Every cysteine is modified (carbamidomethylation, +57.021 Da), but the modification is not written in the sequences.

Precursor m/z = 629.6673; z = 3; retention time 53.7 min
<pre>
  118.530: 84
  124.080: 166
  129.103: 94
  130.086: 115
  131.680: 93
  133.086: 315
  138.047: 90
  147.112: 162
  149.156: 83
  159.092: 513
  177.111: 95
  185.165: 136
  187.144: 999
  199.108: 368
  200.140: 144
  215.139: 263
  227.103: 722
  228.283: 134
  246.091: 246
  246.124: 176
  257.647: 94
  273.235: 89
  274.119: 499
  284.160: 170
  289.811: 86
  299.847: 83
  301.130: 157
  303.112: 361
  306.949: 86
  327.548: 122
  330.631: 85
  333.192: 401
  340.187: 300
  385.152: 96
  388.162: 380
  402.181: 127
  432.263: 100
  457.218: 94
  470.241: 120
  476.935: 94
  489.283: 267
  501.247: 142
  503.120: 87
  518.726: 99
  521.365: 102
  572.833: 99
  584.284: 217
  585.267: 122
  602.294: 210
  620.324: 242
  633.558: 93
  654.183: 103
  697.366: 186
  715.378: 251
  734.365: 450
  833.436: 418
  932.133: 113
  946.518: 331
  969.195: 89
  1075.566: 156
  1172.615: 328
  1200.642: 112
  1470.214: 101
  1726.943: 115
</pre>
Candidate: TLSWNIPELVNMGVWK
Probability correct: 0.99
Alternatives: none in contention
Mods: none; Chemical formula: C88H135N21O23S; Calculated mass: 1885.9760 Da; Intensity explained: 74%; Cleavages seen: 12 of 15; Source protein: Complement C3 (C3, Q2UVX4); Measured neutral mass: 1885.980 Da; Residues the ladder does not order: T1-L2, S3-N5
What each peak is:
<pre>
  118.530: 84 none
  124.080: 166 none
  129.103: 94 y1-H2O
  130.086: 115 y1-NH3
  131.680: 93 none
  133.086: 315 none
  138.047: 90 none
  147.112: 162 y1
  149.156: 83 none
  159.092: 513 imm W
  177.111: 95 none
  185.165: 136 none
  187.144: 999 a2
  199.108: 368 int(PE-CO)
  200.140: 144 none
  215.139: 263 b2
  227.103: 722 int(PE)
  228.283: 134 none
  246.091: 246 int(NM)
  246.124: 176 int(SW-CO)
  257.647: 94 none
  273.235: 89 none
  274.119: 499 int(SW)
  284.160: 170 b3-H2O
  289.811: 86 none
  299.847: 83 none
  301.130: 157 int(WN)
  303.112: 361 int(NMG)
  306.949: 86 none
  327.548: 122 none
  330.631: 85 none
  333.192: 401 y2
  340.187: 300 int(IPE)
  385.152: 96 none
  388.162: 380 int(SWN)
  402.181: 127 int(VNMG)
  432.263: 100 y3
  457.218: 94 none
  470.241: 120 b4-H2O
  476.935: 94 none
  489.283: 267 y4
  501.247: 142 int(LSWN)
  503.120: 87 none
  518.726: 99 none
  521.365: 102 none
  572.833: 99 none
  584.284: 217 b5-H2O
  585.267: 122 b5-NH3
  602.294: 210 b5
  620.324: 242 y5
  633.558: 93 none
  654.183: 103 none
  697.366: 186 b6-H2O
  715.378: 251 b6
  734.365: 450 y6
  833.436: 418 y7
  932.133: 113 none
  946.518: 331 y8
  969.195: 89 none
  1075.566: 156 y9
  1172.615: 328 y10
  1200.642: 112 none
  1470.214: 101 none
  1726.943: 115 none
</pre>

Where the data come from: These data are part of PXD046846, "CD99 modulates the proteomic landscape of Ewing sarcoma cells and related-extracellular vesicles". Species sampled: Homo sapiens. Sample conditions: strain: TC-71; material: extracellular vesicles from cell culture medium; health: Ewing sarcoma; medium: IMDM with 10% vesicle-depleted fetal bovine serum; time: 24 h conditioning; extract: RIPA lysate, tryptic digest. Cleavage enzyme: trypsin. The instrument was Q Exactive.